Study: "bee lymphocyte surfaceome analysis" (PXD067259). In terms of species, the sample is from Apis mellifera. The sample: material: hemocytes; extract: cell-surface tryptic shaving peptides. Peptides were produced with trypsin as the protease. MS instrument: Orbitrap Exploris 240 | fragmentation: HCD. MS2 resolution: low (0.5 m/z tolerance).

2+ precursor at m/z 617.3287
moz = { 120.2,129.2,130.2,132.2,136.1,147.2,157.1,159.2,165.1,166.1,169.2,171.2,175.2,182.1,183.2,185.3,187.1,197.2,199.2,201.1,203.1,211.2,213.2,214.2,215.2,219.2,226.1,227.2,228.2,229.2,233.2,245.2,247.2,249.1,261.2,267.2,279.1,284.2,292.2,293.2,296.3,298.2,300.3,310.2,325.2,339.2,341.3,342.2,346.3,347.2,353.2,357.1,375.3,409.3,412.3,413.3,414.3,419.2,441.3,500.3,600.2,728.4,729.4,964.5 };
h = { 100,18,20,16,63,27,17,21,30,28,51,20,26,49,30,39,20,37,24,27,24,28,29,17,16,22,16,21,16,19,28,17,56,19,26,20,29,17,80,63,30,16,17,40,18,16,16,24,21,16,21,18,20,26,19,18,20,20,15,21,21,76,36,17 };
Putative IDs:
1) IPVVGFDPVQY [confident]
Theoretical neutral mass: 1232.6441 Da
Bonds covered: 3 of 10
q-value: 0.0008
Order taken from the database: I1-P2, V3-D7, P8-Q10
What each peak is: 120.2 (F immonium), 136.1 (Y immonium), 182.1 (y1), 211.2 (b2), 292.2 (y2-H2O or b3-H2O), 310.2 (b3 or y2), 409.3 (b4 or y3), 728.4 (b7), 729.4 (b7 13C)